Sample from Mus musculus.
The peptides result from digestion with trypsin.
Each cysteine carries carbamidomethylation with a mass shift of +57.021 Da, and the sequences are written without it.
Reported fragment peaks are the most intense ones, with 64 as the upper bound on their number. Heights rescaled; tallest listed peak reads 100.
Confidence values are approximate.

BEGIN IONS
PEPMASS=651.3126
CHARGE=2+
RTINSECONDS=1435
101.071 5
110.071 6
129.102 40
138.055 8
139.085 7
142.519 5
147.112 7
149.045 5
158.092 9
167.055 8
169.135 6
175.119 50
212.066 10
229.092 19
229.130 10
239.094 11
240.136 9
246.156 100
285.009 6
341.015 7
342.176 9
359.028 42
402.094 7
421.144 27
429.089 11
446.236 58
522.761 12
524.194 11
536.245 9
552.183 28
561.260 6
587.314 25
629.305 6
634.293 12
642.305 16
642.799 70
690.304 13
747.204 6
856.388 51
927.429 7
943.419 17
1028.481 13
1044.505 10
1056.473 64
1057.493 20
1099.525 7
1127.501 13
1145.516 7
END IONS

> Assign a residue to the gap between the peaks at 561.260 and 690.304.
That is a gap of 129.044, so it matches glutamate (E) (residue mass 129.043).

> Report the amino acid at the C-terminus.
Arginine (R)

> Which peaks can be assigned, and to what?
y1-NH3 at 158.092, y1 at 175.119, b2-NH3 at 212.066, b2 at 229.092, y2-NH3 at 229.130, y2 at 246.156, b3 at 342.176, y4 at 446.236, y5 at 561.260, precursor-H2O²⁺ at 642.305, precursor-NH3²⁺ at 642.799, y6 at 690.304, b7 at 856.388, b8 at 927.429, y8-NH3 at 943.419, a9 at 1028.481, b9 at 1056.473, b10 at 1127.501

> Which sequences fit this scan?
{"NNLNREDAEAR": "near certain"}

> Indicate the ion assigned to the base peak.
The signal at m/z 246.156 is annotated y2: the last 2 residues (AR), charge 1+.

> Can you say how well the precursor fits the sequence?
Error in ppm: -1.0 (calculated m/z 651.3133).

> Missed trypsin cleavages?
1 missed, following R5.